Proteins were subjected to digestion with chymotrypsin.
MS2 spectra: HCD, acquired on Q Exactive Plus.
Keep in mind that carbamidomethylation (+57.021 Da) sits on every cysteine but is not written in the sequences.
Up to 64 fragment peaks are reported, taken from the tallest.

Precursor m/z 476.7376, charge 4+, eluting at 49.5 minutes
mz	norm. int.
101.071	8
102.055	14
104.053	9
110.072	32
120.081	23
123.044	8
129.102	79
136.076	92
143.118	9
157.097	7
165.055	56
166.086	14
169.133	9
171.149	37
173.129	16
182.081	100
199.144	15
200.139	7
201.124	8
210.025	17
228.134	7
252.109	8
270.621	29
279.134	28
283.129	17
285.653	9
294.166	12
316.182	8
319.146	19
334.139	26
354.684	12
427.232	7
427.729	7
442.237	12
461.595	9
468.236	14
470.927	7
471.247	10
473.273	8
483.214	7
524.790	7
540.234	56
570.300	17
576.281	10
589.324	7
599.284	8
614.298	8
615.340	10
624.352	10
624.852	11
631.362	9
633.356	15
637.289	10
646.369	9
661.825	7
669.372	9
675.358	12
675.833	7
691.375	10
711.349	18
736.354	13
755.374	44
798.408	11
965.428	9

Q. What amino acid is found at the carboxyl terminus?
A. Y, tyrosine.

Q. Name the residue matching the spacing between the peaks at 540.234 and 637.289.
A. Here the gap is 97.055, a match for proline (P) with its residue mass of 97.053.

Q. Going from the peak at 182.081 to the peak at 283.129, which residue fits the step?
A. gap=101.048; residue=threonine (T); residue mass=101.048

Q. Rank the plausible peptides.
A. RHMDPVNDTKGVAISTY - confident, 99%

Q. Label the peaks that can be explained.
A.
* 182.081 = y1
* 283.129 = y2
* 294.166 = b2
* 540.234 = b4
* 270.621 = b4++
* 637.289 = b5
* 319.146 = b5++
* 736.354 = b6
* 965.428 = b8
* 483.214 = b8++
* 675.833 = b12++
* 711.349 = b13++
* 576.281 = y11-NH3++
* 228.134 = internal GVA
* 104.053 = Imm-M
* 110.072 = Imm-H
* 136.076 = Imm-Y